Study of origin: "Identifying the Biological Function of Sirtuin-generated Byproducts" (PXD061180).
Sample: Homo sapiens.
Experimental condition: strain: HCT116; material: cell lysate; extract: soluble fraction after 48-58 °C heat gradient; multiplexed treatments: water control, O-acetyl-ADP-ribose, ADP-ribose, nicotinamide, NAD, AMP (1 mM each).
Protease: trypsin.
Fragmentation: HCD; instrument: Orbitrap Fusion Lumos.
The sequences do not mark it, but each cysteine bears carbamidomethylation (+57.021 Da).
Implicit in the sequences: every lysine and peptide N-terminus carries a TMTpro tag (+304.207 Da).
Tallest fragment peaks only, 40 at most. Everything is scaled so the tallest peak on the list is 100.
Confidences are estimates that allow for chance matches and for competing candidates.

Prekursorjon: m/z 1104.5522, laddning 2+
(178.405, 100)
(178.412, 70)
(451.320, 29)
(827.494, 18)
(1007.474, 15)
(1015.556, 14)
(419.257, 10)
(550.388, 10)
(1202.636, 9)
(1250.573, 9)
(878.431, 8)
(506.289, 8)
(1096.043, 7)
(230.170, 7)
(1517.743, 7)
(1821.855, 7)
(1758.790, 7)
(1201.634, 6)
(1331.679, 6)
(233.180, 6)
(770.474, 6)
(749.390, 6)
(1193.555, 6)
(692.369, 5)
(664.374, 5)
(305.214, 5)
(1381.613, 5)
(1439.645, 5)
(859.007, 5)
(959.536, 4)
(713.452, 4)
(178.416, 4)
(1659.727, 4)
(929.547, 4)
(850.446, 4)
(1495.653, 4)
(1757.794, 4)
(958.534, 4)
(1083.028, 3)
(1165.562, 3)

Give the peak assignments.
451.32 (y1); 827.49 (y5); 1007.47 (b6); 1015.56 (y7); 419.26 (b1); 550.39 (y2); 1202.64 (y8 iso1); 1250.57 (b8); 878.43 (b5); 506.29 (b2); 1096.04 (p-17^2); 1758.79 (b13 iso1); 1201.63 (y8); 770.47 (y4); 749.39 (b4); 1193.56 (b7); 692.37 (b3); 664.37 (a3); 305.21 (cleaved tag); 1381.61 (b9); 713.45 (y3); 1495.65 (b11); 1757.79 (b13); 958.53 (y6); 1165.56 (a7)

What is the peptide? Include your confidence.
NSWGEEWGMGGYVK
Match probability: 99%

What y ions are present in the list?
y1, y2, y3, y4, y5, y6, y7 and y8.